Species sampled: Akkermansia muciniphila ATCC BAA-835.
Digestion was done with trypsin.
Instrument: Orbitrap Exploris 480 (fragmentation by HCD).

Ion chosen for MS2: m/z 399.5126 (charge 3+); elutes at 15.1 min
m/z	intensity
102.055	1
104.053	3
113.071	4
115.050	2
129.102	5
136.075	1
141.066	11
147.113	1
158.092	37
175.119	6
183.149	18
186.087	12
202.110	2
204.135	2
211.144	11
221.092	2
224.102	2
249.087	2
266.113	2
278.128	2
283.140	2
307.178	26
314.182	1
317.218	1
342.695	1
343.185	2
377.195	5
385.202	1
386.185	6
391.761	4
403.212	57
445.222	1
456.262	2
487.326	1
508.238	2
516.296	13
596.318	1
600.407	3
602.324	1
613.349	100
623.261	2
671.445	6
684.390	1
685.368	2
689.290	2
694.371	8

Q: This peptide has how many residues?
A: Its length is 10 residues.

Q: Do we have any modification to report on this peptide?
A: The answer is no.

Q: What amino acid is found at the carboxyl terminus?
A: The residue is arginine (R).

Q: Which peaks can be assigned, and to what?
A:
ion	m/z
y1	175.119
y2	278.128
y3	377.195
y4	508.238
y5	623.261
b3	314.182
b4	445.222
b6	689.290
y1-NH3	158.092
imm(E)	102.055
imm(M)	104.053

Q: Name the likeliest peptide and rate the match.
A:
#1 KGQMEDMVCR: almost certain
Probable second peptide in the scan: NAPLPMR [z=2] - b2 186.087, b3 283.140, y3 403.212, y4 516.296, y5 613.349, y6 684.390